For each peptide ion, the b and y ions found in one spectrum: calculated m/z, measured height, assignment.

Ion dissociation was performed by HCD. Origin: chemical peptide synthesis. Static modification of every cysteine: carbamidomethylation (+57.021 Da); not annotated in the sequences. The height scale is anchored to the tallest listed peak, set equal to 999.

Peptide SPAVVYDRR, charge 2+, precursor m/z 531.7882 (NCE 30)
175.119	420	y1
185.092	140	b2
256.129	420	b3
331.220	999	y2
354.693	20	y5++
355.198	370	b4
404.227	80	y6++
439.746	160	y7++
446.247	30	y3
454.266	220	b5
488.272	280	y8++
609.310	90	y4
617.329	40	b6
708.379	150	y5
732.356	360	b7
807.447	60	y6
878.484	80	y7
888.457	100	b8

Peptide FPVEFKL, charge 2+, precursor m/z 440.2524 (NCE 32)
132.102	230	y1
245.128	170	b2
260.197	320	y2
344.197	50	b3
366.718	999	y6++
407.265	300	y3
473.239	350	b4
536.308	330	y4
635.376	480	y5
732.429	280	y6

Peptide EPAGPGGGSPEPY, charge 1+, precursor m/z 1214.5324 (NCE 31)
182.081	40	y1
227.103	110	b2
279.134	999	y2
452.214	30	b5
505.229	290	y4
509.235	30	b6
566.257	50	b7
592.261	100	y5
623.278	80	b8
710.310	260	b9
807.363	50	b10
860.378	270	y9
917.400	230	y10
936.406	150	b11
988.437	40	y11
1085.490	30	y12

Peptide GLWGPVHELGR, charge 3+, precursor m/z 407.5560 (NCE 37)
171.113	110	b2
175.119	200	y1
232.140	130	y2
306.167	709	y5++
345.224	470	y3
355.701	50	y6++
404.227	100	y7++
432.738	190	y8++
474.267	729	y4
611.326	999	y5
710.394	300	y6
807.447	130	y7
864.469	170	y8

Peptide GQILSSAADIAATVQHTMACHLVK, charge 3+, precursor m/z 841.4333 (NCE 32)
147.113	50	y1
186.087	999	b2
246.181	20	y2
299.171	430	b3
359.265	40	y3
412.255	50	b4
496.324	40	y4
548.773	20	y9++
656.355	60	y5
657.357	20	b7
712.860	50	y12++
727.392	60	y6
728.394	30	b8
748.379	30	y13++
782.410	20	b16++
783.898	70	y14++
840.440	90	y15++
858.432	70	y7
897.953	40	y16++
898.454	50	b18++
933.472	130	y17++
933.973	130	b19++
959.480	120	y8
968.990	100	y18++
1012.506	110	y19++
1056.022	270	y20++
1096.539	140	y9
1112.564	190	y21++
1169.106	30	y22++
1224.598	110	y10
1323.666	70	y11
1424.714	110	y12
1495.751	60	y13
1566.788	110	y14
1679.872	20	y15

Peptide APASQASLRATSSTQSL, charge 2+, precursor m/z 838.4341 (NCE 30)
132.102	473	y1
169.097	894	b2
219.134	789	y2
327.166	368	b4
347.193	473	y3
448.240	263	y4
455.225	315	b5
802.916	315	y16++
882.479	526	b9
950.490	683	y9
953.516	421	b10
1054.564	999	b11
1063.574	473	y10
1141.596	789	b12
1228.628	473	b13
1329.676	526	b14
1349.702	526	y13
1457.734	368	b15